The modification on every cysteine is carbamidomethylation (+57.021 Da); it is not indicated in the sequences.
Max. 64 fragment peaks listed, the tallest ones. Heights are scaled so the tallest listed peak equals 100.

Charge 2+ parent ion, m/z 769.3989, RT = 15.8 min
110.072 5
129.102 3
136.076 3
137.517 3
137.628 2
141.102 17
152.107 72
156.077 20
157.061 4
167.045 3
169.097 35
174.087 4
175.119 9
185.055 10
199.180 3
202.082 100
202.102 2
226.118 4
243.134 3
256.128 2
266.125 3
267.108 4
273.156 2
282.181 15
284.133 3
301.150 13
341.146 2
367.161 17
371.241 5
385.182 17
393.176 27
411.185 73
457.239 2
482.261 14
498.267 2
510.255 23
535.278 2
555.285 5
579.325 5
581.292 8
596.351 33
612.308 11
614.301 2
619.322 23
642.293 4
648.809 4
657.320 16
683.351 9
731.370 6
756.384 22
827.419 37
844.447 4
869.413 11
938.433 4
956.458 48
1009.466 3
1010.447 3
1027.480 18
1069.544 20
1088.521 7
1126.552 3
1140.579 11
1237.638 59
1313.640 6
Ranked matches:
1) SNVPALEACPQK(+68.03)R (0.90)
Chemical formula: C65H108N20O21S
Monoisotopic mass: 1536.7719 Da
Precursor mass error: +7.4 ppm
Share of listed intensity explained: 54%
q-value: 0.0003
Protein match: Small ribosomal subunit protein uS12 (rpsL, P0A7S5)
Position in protein: 19-31
Neutral mass: 1536.783 Da
Order not shown by the fragments: S1-N2, P10-Q11
Peak assignments: 175.119 (y1), 371.241 (y2), 596.351 (y4), 756.384 (y5), 827.419 (y6), 956.458 (y7), 1069.544 (y8), 535.278 (y8^2), 1140.579 (y9), 1237.638 (y10), 619.322 (y10^2), 202.082 (b2), 301.150 (b3), 579.325 (y4-17), 185.055 (b2-17), 174.087 (a2), 273.156 (a3), 141.102 (int PA-28), 169.097 (int PA), 226.118 (int PQ), 243.134 (int LE), 282.181 (int PAL), 482.261 (int PALEA), 642.293 (int PALEAC)

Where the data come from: The sample is from Escherichia coli. Sample conditions: material: whole-cell protein; genotype: wild type; extract: crotonyl-lysine peptide enrichment. Proteolysis: trypsin. Data were collected with HCD fragmentation on Q Exactive.